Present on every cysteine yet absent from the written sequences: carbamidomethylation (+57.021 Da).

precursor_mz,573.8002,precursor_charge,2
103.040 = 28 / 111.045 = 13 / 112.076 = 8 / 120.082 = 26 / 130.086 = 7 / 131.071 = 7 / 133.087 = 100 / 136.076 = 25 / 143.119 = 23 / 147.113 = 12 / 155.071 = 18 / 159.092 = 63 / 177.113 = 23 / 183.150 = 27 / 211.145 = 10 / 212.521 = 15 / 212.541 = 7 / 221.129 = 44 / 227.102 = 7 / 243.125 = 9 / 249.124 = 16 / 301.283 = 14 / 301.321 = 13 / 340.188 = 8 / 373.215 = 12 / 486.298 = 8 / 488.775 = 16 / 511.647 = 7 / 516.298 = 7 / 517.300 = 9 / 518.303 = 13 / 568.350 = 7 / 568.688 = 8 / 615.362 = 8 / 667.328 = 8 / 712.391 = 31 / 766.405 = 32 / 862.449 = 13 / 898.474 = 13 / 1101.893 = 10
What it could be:
1. TFWPELPEK 99%
PTMs: none
Precursor mass error: +8.8 ppm
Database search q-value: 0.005
From protein: 72 kDa type IV collagenase (MMP2, P08253)
Protein positions: 511-519
Specificity: one end was not made by the enzyme
Order taken from the database: T1-F2, P4-E5, P7-E8
Explained peaks: 159.092 = immonium W, 221.129 = a2, 712.391 = y6, 120.082 = immonium F, 249.124 = b2, 898.474 = y7, 147.113 = y1, 373.215 = y3, 340.188 = internal-PEL, 486.298 = y4, 130.086 = y1-NH3

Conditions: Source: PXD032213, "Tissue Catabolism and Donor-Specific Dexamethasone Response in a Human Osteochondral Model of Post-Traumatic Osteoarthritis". Biological source: Homo sapiens. Sample conditions: material: explant culture medium; clinical group: normal (Collins grade 0-1); treatment: mechanical injury + TNF-alpha/IL-6/sIL-6R; dose: 60% strain impact; 25 ng/mL TNF-alpha + 50 ng/mL IL-6 + 250 ng/mL sIL-6R; time: pooled medium days 3-21; medium: low-glucose phenol red-free DMEM. Cleavage enzyme: trypsin. Measured on Q Exactive HF-X (HCD).